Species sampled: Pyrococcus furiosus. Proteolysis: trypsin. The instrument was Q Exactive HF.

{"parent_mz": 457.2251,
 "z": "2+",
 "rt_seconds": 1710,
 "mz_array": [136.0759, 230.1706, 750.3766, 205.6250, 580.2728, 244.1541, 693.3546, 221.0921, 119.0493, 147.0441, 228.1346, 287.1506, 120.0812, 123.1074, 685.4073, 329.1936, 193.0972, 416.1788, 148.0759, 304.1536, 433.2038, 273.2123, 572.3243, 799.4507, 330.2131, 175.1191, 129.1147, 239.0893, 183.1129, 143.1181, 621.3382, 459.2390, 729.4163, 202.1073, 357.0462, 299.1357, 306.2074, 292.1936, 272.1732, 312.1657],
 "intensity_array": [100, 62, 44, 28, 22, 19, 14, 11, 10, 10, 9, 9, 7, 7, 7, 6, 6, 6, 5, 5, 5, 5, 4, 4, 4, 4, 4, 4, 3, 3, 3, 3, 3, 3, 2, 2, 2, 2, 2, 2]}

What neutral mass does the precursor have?
The calculation (m/z − 1.00728) × 2 returns 912.436 Da.

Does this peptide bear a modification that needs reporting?
Modifications to report: none.

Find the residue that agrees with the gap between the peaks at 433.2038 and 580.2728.
Subtraction gives 147.0690, which matches the residue mass of phenylalanine (F) (147.0684).

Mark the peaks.
y3	433.2038
y4	580.2728
y5	693.3546
y6	750.3766
b2	221.0921
y3-NH3	416.1788
a2	193.0972
imm F	120.0812
imm R	129.1147
imm Y	136.0759

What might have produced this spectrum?
YGLFREE (95%)

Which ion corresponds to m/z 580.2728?
The peak at m/z 580.2728 is assigned to y4, which represents the last 4 residues (FREE), charge 1+.

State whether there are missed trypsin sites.
The count is 1, after R5.